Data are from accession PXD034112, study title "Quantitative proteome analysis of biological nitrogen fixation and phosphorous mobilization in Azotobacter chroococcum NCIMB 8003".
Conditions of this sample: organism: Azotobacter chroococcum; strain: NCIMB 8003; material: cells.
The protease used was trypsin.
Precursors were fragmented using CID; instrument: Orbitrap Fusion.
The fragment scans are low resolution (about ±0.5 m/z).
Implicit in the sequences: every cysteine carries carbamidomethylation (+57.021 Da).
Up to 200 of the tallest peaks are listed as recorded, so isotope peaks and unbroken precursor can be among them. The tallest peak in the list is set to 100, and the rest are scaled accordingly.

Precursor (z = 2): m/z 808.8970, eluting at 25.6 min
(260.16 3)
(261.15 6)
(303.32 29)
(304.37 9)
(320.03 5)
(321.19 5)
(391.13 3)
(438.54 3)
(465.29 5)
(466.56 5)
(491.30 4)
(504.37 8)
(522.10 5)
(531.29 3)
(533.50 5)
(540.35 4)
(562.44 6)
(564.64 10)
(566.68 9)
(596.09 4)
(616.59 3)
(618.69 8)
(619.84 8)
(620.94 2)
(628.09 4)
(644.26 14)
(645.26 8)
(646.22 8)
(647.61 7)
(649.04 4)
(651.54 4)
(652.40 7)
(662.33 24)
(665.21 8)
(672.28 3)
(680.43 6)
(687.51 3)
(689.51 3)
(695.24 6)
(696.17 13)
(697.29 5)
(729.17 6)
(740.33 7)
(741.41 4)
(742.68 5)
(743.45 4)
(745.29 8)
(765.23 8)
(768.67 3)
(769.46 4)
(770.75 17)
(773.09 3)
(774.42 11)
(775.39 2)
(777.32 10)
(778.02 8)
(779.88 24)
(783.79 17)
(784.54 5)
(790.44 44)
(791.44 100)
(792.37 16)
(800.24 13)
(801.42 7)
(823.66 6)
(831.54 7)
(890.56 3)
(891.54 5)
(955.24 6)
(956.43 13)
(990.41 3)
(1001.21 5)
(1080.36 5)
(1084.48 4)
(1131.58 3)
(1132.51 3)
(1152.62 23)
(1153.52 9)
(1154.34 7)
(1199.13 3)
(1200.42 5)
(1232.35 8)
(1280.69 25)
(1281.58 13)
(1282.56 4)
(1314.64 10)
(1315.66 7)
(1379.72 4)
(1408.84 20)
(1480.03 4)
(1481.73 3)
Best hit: HAQGAYVIDEDDKR
Estimated confidence: very strong, 99%
Could also be: n/a
Mods: none
Formula: C68H105N21O25
Calculated mass: 1615.7590 Da
Intensity explained: 24%
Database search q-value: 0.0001
Observed mass: 1615.779 Da
Stretches of unproven order: H1-A2, G4-A5, Y6-V7, K13-R14
Marked peaks:
y2: 303.32
b5: 465.29
y5: 662.33
y6: 777.32
precursor-H2O++: 800.24
y7: 890.56
b10: 1084.48
y9: 1152.62
y9 isotope: 1153.52
y11: 1280.69
y11 isotope: 1281.58
b12: 1314.64
b12 isotope: 1315.66
y12: 1408.84